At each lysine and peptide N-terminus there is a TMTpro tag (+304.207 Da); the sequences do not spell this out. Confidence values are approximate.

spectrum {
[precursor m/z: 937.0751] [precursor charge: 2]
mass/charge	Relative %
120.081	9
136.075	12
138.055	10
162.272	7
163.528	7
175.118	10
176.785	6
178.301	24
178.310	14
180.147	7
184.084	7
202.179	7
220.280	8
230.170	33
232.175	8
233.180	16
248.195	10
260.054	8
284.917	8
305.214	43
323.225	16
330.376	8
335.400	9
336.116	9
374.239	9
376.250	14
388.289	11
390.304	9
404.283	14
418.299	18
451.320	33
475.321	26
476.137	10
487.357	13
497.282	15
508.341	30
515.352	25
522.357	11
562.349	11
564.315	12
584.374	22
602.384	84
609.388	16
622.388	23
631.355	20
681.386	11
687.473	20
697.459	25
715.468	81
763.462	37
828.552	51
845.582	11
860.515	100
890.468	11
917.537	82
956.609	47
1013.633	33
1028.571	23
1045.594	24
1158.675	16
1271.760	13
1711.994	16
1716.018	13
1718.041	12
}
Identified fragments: 451.320 = y(1); 508.341 = y(2); 609.388 = y(3); 763.462 = y(5); 860.515 = y(6); 917.537 = y(7); 1045.594 = y(8); 1158.675 = y(9); 1271.760 = y(10); 515.352 = b(2); 602.384 = b(3); 715.468 = b(4); 828.552 = b(5); 956.609 = b(6); 1013.633 = b(7); 1028.571 = y(8)-NH3; 584.374 = b(3)-H2O; 697.459 = b(4)-H2O; 487.357 = a(2); 687.473 = a(4); 305.214 = cleaved tag
Peptide candidates:
#1 PLSLIQGPPGTGK	almost certain
Modifications: only the fixed ones; Calculated monoisotopic mass: 1872.1330 Da; Mass error: +1.4 ppm; Intensity explained: 61%; Cleavages seen: 10 of 12; Protein match: Regulator of nonsense transcripts 1 (Upf1, Q9EPU0)

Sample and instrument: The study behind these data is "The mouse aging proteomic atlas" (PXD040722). Derived from Mus musculus. Conditions of this sample: strain: C57BL/6J; genotype: wild type; mixed in run: ages 6, 15, 24 and 30 months. The enzyme used for digestion was trypsin. Instrument used: Orbitrap Fusion Lumos.